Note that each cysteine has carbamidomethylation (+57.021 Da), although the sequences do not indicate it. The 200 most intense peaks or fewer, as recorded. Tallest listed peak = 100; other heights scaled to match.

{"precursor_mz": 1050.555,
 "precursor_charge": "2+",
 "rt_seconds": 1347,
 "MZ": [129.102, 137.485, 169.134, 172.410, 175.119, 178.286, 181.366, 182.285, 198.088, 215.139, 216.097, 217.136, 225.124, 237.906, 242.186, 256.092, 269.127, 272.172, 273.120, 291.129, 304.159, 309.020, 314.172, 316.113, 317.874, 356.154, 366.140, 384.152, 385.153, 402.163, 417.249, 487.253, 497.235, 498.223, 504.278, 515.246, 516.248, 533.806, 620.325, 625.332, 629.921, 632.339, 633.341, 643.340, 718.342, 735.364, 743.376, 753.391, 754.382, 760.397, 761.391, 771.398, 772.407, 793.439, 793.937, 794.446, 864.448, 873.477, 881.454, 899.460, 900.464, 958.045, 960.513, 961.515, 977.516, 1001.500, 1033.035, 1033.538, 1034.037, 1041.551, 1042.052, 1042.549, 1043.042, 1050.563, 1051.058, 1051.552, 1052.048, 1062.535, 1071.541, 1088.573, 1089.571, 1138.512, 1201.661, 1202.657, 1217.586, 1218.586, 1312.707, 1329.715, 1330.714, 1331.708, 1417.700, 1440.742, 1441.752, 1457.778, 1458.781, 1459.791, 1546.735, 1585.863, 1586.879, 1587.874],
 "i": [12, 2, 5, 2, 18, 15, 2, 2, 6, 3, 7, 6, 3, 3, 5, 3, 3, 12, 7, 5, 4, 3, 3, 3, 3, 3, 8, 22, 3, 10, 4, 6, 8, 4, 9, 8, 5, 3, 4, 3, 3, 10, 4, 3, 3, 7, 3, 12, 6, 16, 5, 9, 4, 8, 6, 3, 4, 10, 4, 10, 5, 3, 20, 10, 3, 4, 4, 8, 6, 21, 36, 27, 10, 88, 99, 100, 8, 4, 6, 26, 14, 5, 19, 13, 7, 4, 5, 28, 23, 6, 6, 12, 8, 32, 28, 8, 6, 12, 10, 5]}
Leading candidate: EGSQLKQQIQSIQQSIER
Probability correct: 0.99
Alternatives: none close
Molecular formula: C87H150N28O32 | Matched intensity: 83% | Backbone bonds with an ion: 14 of 17 | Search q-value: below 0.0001 | From protein: NHP2-like protein 1 (Snu13, Q9D0T1) | Protein positions: 108-125 | Neutral mass: 2099.095 Da | Order not fixed by the main ion series: E1-Q4
Peaks accounted for:
175.119 y1
198.088 int(SQ-H2O)
216.097 int(SQ)
242.186 int(LK)
256.092 b3-H2O
273.120 int(GSQ)
304.159 y2
384.152 b4-H2O
385.153 b4-H2O isotope
402.163 b4
417.249 y3
487.253 y4-NH3
497.235 b5-H2O
498.223 b5-NH3
504.278 y4
515.246 b5
516.248 b5 isotope
625.332 b6-H2O
632.339 y5
633.341 y5 isotope
643.340 b6
743.376 y6-NH3
753.391 b7-H2O
754.382 b7-NH3
760.397 y6
771.398 b7
772.407 b7 isotope
793.439 y13++
793.937 y13++ isotope
794.446 y13++ 2nd isotope
873.477 y7
881.454 b8-H2O
899.460 b8
900.464 b8 isotope
960.513 y8
961.515 y8 isotope
977.516 y17-NH3++
1041.551 parent-H2O++
1042.052 parent-NH3++
1042.549 parent-NH3++ isotope
1043.042 parent-NH3++ 2nd isotope
1050.563 parent++
1051.058 parent++ isotope
1051.552 parent++ 2nd isotope
1052.048 parent++ 3rd isotope
1071.541 y9-NH3
1088.573 y9
1089.571 y9 isotope
1201.661 y10
1202.657 y10 isotope
1329.715 y11
1330.714 y11 isotope
1331.708 y11 2nd isotope
1440.742 y12-NH3
1441.752 y12-NH3 isotope
1457.778 y12
1458.781 y12 isotope
1459.791 y12 2nd isotope
1585.863 y13
1586.879 y13 isotope
1587.874 y13 2nd isotope
Likely also present: LAELQESLSEYCGHVIPR (2+), giving y2 272.172, b3 314.172, y8 1001.500, y12 1417.700, y13 1546.735

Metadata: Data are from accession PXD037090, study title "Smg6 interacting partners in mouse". Source species: Mus musculus. Sample details: material: chromatoid body from testis; genotype: Smg6 germ-cell conditional knockout (Ngn3-Cre); extract: DDX4 immunoprecipitation (chromatoid body isolation). enzyme=trypsin. Mass spectrometer: LTQ Orbitrap Elite. Fragmentation method: HCD.